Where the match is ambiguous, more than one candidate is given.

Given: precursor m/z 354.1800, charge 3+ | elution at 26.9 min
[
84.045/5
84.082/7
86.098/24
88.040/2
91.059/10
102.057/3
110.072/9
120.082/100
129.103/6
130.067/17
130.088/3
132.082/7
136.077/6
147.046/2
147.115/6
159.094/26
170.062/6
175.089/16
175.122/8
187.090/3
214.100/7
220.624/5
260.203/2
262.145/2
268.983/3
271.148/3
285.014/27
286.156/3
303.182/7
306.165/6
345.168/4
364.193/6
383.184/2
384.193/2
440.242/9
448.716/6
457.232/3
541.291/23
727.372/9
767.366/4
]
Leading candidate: FWWTHQR [secure, 99%]
Calculated monoisotopic mass: 1059.5039 Da
Explained intensity: 58%
Species: Homo sapiens
Stretches of unproven order: none
Fragment matches: imm(Q-NH3) at 84.045, imm(H) at 110.072, imm(F) at 120.082, imm(W) at 159.094, y1 at 175.122, y3²⁺ at 220.624, y4-H2O²⁺ at 262.145, y4²⁺ at 271.148, y2-NH3 at 286.156, y2 at 303.182, a2 at 306.165, y5²⁺ at 364.193, y3 at 440.242, y6-NH3²⁺ at 448.716, y6²⁺ at 457.232, y4 at 541.291, y5 at 727.372

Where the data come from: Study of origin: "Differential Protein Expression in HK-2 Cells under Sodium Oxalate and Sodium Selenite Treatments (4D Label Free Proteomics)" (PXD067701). Sample from Homo sapiens. Experimental condition: strain: HK-2; material: cells. The peptides come from proteins digested with trypsin. Data were collected with HCD fragmentation on Q Exactive.